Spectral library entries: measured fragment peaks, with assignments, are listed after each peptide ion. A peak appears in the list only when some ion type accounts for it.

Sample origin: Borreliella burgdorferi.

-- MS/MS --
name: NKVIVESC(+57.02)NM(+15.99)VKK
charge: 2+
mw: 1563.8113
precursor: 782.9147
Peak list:
129.102	632 <y1-H2O>
225.135	94 <b2-H2O>
226.119	638 <b2-NH3>
243.145	887 <b2>
275.209	102 <y2>
324.204	267 <b3-H2O>
325.187	192 <b3-NH3>
342.214	1000 <b3>
455.299	387 <b4>
795.386	91 <y6>
818.418	112 <y7-CH4SO>
882.420	240 <y7>
947.463	202 <y8-CH4SO>
1011.463	424 <y8>
1046.532	588 <y9-CH4SO>
1110.529	574 <y9>
1159.615	583 <y10-CH4SO>
1223.614	815 <y10>
1258.682	394 <y11-CH4SO>
1322.684	322 <y11>
1323.682	379 <y11 iso1>
Estimated confidence: 0.99